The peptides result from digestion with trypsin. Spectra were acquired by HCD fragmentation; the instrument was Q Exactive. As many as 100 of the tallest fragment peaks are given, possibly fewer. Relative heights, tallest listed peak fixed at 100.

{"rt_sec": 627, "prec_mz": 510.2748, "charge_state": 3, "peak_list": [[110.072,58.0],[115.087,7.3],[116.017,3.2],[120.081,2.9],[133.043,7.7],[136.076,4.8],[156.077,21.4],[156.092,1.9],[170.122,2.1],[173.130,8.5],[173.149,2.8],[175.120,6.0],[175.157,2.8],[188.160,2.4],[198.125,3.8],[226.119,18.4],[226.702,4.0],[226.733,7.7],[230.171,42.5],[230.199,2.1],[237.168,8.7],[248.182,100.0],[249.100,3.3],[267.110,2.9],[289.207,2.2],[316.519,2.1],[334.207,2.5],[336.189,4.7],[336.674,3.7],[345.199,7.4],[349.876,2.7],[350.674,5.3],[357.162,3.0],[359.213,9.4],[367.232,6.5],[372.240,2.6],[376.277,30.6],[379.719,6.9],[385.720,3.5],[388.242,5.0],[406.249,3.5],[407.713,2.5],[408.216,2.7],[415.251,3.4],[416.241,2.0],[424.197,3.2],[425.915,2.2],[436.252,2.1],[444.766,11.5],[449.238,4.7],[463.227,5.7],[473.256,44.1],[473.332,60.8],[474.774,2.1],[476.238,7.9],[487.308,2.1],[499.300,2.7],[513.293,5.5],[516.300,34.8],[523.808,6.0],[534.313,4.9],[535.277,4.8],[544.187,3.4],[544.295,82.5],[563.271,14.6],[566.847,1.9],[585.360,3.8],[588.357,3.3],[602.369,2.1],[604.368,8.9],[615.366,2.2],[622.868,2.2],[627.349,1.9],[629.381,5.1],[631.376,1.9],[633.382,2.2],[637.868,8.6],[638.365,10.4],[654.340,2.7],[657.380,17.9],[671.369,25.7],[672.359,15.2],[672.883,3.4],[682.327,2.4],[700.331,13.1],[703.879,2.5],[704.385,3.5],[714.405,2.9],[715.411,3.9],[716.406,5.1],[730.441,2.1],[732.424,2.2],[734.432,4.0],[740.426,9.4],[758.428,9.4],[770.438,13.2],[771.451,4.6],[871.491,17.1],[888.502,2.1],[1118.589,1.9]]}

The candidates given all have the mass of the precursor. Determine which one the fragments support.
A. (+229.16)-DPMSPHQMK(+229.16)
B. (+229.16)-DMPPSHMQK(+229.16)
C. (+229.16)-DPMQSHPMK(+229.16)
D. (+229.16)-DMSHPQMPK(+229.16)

D - (+229.16)-DMSHPQMPK(+229.16).

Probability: 99%
Labelled peaks: y1 +K(+229.16) 376.28, y2 +P 473.33, y2(2+) 237.17, y3 +M 604.37, y4 +Q 732.42, y5(2+) +P 415.25, b1 +(+229.16)-D 345.20, b2 +M 476.24, b3 +S 563.27, b4 +H 700.33, b4(2+) 350.67, b6(2+) +PQ 463.23, y4-17 715.41, b4-18 682.33, a3 535.28, int. PQM 357.16, imm. H 110.07, whole tag 230.17